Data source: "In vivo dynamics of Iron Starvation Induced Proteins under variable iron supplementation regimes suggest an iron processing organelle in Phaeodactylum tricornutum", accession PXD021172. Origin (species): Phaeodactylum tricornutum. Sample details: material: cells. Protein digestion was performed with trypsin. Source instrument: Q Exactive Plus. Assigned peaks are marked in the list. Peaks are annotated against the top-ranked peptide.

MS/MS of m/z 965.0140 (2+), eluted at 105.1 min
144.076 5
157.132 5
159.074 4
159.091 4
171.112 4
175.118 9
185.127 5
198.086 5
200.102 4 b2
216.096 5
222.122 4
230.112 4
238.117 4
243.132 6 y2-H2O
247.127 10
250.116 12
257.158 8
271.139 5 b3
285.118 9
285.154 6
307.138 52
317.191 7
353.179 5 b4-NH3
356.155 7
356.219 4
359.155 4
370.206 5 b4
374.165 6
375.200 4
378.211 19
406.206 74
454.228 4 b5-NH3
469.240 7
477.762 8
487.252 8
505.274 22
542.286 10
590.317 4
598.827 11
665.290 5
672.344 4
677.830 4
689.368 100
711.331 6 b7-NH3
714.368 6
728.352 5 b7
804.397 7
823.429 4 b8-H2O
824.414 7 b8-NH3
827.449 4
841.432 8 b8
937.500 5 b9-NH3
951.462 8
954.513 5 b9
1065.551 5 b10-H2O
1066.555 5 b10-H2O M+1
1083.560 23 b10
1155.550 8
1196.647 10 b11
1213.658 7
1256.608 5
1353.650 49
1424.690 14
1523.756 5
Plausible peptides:
  QAAVTQELLEIVSGASALE (prob. 45%)
  QAAVTQELLEIISGASALD (prob. 45%)
More than one sequence is compatible with the scan.
Observed mass: 1928.013 Da